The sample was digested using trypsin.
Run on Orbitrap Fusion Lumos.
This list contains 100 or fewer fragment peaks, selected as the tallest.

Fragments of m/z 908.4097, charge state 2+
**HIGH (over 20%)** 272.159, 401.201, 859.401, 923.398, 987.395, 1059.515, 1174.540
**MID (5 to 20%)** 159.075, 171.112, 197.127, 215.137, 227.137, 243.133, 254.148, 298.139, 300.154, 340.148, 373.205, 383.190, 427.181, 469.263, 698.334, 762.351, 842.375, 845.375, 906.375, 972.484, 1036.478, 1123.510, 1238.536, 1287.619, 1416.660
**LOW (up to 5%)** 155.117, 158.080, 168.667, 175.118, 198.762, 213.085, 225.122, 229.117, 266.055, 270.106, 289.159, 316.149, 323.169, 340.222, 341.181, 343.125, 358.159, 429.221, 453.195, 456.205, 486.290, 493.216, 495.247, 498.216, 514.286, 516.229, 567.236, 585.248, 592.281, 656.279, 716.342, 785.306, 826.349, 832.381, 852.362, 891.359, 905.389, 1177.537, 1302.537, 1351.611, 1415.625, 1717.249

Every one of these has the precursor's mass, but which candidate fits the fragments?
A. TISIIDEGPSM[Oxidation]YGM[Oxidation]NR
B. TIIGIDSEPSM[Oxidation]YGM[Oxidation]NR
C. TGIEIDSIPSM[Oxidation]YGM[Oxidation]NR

C fits best. Matching b and y ions: 6 for A, 6 for B and 12 for C.

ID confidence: confident
Annotated peaks: y1 (175.118) | y2 (289.159) | y4 (493.216) | y5 (656.279) | y8 (987.395) | y11 (1302.537) | y12 (1415.625) | b2 (159.075) | b3 (272.159) | b4 (401.201) | b5 (514.286) | b7 (716.342) | y4-CH4SO (429.221) | y5-CH4SO (592.281) | y7-CH4SO (826.349) | y8-CH4SO (923.398) | y9-CH4SO (1036.478) | y10-CH4SO (1123.510) | y10-H2O++ (585.248) | y11-CH4SO (1238.536) | b3-H2O (254.148) | b4-H2O (383.190) | b7-H2O (698.334) | a4 (373.205) | a5 (486.290) | int IDS-H2O (298.139) | int GIE (300.154) | int IDS (316.149) | int EID-H2O (340.148) | int EID (358.159)